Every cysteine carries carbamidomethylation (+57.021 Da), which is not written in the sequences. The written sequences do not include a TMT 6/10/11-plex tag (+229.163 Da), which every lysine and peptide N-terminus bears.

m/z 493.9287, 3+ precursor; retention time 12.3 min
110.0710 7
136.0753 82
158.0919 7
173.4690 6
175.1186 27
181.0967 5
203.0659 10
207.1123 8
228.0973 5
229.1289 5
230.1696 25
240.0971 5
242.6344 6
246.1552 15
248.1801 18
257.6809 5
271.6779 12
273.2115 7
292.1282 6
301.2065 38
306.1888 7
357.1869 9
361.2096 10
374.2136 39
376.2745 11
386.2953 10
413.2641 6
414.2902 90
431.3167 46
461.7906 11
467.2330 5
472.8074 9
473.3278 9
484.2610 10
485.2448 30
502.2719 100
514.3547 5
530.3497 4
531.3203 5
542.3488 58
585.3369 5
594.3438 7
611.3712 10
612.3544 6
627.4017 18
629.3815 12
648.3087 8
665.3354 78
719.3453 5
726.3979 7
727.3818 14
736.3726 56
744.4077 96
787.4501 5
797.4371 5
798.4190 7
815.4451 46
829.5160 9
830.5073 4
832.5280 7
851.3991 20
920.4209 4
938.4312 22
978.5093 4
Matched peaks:
| m/z | ion |
|---|---|
| 175.1186 | y1 +R |
| 246.1552 | y2 +A |
| 374.2136 | y3 +Q |
| 502.2719 | y4 +Q |
| 665.3354 | y5 +Y |
| 736.3726 | y6 +A |
| 851.3991 | y7 +D |
| 938.4312 | y8 +S |
| 301.2065 | b1 +A |
| 414.2902 | b2 +L |
| 542.3488 | b3 +Q |
| 629.3815 | b4 +S |
| 744.4077 | b5 +D |
| 815.4451 | b6 +A |
| 978.5093 | b7 +Y |
| 158.0919 | y1-NH3 |
| 229.1289 | y2-NH3 |
| 357.1869 | y3-NH3 |
| 484.2610 | y4-H2O |
| 485.2448 | y4-NH3 |
| 648.3087 | y5-NH3 |
| 719.3453 | y6-NH3 |
| 920.4209 | y8-H2O |
| 611.3712 | b4-H2O |
| 612.3544 | b4-NH3 |
| 726.3979 | b5-H2O |
| 727.3818 | b5-NH3 |
| 797.4371 | b6-H2O |
| 798.4190 | b6-NH3 |
| 273.2115 | a1 |
| 386.2953 | a2 |
| 514.3547 | a3 |
| 787.4501 | a6 |
| 203.0659 | SD internal |
| 292.1282 | YQ internal |
| 136.0753 | immonium Y |
| 230.1696 | tag ion |
Rank 1: ALQSDAYQQAR (confident)
Molecular formula: C60[13C]4H103N18[15N]O21; Calculated monoisotopic mass: 1478.7680 Da; Share of listed intensity explained: 80%; Cleavages seen: 10 of 10; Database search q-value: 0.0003; Source protein: Translocation protein SEC62 (CTHT_0038490, G0S8L3); Precursor neutral mass: 1478.764 Da; Order not shown by the fragments: none

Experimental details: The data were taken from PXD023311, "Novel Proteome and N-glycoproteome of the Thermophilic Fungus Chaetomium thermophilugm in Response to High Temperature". In terms of species, the sample is from Thermochaetoides thermophila. Proteolysis: trypsin. Run on Q Exactive Plus, fragmented with HCD.